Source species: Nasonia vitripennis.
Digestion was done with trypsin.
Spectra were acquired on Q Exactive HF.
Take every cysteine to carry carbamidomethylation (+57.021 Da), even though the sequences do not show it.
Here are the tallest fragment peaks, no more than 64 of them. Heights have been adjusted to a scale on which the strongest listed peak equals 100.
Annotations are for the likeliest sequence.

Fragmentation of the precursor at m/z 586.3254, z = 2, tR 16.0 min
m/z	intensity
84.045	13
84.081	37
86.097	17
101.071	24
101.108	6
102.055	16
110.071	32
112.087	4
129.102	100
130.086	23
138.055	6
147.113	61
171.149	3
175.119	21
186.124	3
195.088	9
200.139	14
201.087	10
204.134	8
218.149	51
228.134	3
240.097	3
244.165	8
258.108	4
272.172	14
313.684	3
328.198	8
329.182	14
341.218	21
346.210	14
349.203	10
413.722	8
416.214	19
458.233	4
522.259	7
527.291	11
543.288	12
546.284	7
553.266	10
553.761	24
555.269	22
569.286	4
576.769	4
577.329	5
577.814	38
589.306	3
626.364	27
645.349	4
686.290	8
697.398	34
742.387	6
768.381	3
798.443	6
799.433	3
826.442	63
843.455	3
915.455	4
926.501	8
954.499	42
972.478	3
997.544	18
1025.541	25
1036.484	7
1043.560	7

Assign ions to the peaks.
147.113 (y1+ +K), 218.149 (y2+ +A), 346.210 (y3+ +Q), 546.284 (y5+ +AE), 645.349 (y6+ +V), 527.291 (b4+), 626.364 (b5+ +V), 313.684 (b5++), 697.398 (b6+ +A), 349.203 (b6++), 826.442 (b7+ +E), 413.722 (b7++), 954.499 (b8+ +Q), 1025.541 (b9+ +A), 129.102 (y1-H2O+), 130.086 (y1-NH3+), 200.139 (y2-H2O+), 328.198 (y3-H2O+), 329.182 (y3-NH3+), 458.233 (y4-NH3+), 997.544 (y9-H2O+), 798.443 (a7+), 926.501 (a8+), 577.329 (precursor-H2O++), 577.814 (precursor-NH3++), 201.087 (internal AE), 240.097 (internal QE-H2O), 258.108 (internal QE), 84.045 (imm. E-H2O), 84.081 (imm. K-NH3), 86.097 (imm. L/I), 101.071 (imm. Q), 101.108 (imm. K), 102.055 (imm. E), 112.087 (imm. R-NH3)

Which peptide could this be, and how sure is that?
1. RLQEVAEQAK, probability 0.99

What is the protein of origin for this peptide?
Laminin subunit gamma-1 (A0A7M7G9M7), residues 1206 to 1215.